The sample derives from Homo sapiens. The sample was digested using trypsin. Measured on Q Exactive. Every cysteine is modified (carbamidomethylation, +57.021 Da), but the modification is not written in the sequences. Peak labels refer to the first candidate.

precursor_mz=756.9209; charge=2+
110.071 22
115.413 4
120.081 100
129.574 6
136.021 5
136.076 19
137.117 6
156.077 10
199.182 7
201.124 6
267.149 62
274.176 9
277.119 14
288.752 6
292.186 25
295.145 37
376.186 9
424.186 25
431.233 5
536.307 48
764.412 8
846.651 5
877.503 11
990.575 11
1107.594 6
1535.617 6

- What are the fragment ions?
  imm. H = 110.071 | imm. F = 120.081 | y1-H2O = 137.117 | a2 = 267.149 | y2-H2O = 274.176 | int(FE) = 277.119 | y2 = 292.186 | b2 = 295.145 | int(FEV) = 376.186 | b3 = 424.186 | y4 = 536.307 | y6 = 764.412 | y7 = 877.503 | y8 = 990.575

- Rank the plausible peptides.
  FFEVILIDPFHK(+8)
Confidence: almost certain
Alternative assignments: none close

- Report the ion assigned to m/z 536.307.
  At m/z 536.307 the ion is y4, which denotes the last 4 residues (PFHK), charge 1+.

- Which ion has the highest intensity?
  What appears at m/z 120.081 is imm. F, namely the immonium ion of phenylalanine.

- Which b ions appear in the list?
  b2 and b3.

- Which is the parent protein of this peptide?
  Large ribosomal subunit protein eL15 (RPL15, P61313), residues 129 to 140.